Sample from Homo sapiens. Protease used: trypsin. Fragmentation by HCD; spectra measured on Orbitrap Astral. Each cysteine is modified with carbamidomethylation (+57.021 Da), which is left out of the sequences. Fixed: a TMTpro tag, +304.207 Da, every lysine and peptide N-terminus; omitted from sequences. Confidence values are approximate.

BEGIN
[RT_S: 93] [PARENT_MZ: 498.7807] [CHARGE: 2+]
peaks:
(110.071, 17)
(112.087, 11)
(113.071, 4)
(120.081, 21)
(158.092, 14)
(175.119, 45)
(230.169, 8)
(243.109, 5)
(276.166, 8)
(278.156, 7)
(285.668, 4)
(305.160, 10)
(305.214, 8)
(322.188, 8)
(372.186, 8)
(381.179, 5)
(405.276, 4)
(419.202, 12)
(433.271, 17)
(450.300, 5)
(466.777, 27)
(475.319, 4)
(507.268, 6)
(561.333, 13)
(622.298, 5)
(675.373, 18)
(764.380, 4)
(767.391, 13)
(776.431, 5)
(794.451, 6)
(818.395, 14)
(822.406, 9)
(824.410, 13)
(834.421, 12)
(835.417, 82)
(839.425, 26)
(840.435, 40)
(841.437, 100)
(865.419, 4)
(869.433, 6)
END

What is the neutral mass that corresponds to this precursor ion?
It is 995.547 Da, since (m/z − 1.00728) × 2 gives that value.

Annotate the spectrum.
175.119 = y1 +R, 507.268 = y4 +FAN, 433.271 = b2 +GA, 158.092 = y1-NH3, 405.276 = a2, 112.087 = imm(R-NH3), 120.081 = imm(F), 305.214 = tag ion

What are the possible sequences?
GAGFANR, highly likely, 85%; else GAGAFNR, less likely, 5%
Two adjacent residues could be the other way round.